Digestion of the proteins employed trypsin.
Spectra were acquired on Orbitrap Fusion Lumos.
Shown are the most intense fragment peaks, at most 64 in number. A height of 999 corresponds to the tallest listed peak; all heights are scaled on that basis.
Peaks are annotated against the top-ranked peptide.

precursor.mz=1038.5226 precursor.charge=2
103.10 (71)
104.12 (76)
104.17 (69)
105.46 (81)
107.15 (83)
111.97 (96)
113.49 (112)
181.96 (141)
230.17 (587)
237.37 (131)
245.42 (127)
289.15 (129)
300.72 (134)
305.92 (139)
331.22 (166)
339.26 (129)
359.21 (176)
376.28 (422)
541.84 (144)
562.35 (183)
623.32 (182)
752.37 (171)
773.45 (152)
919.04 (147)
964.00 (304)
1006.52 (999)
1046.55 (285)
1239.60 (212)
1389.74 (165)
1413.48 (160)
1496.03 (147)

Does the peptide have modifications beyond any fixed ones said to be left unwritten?
Yes, it has a TMT 6/10/11-plex tag on the N-terminus, oxidation on M10 and a TMT 6/10/11-plex tag on K13.

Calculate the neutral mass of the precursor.
Mass (neutral) 2075.031 Da, computed as (m/z − 1.00728) × 2.

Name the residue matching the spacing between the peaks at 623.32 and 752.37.
A difference of 129.05 is observed; it matches glutamate (E), residue mass 129.04.

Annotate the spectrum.
1006.52 parent-CH4SO++; 230.17 cleaved tag; 376.28 y1+; 1046.55 y7-CH4SO+; 1239.60 b9+; 562.35 y2+; 623.32 b3+; 359.21 b1+; 752.37 b4+; 331.22 a1+; 773.45 y4-CH4SO+

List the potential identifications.
(+229.16)-ETYETLASDM(+15.99)QWK(+229.16)
Estimated confidence: near certain, 99%

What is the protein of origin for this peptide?
Serine/threonine-protein phosphatase 4 regulatory subunit 1 (PPP4R1, A0A8P0TUT6), residues 729 to 741 (other genes whose proteins hold it: 1).

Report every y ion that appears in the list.
y1 and y2.

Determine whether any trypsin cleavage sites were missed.
No, none.

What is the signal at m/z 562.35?
m/z 562.35 is identified as y2+, representing the last 2 residues (WK), charge 1+.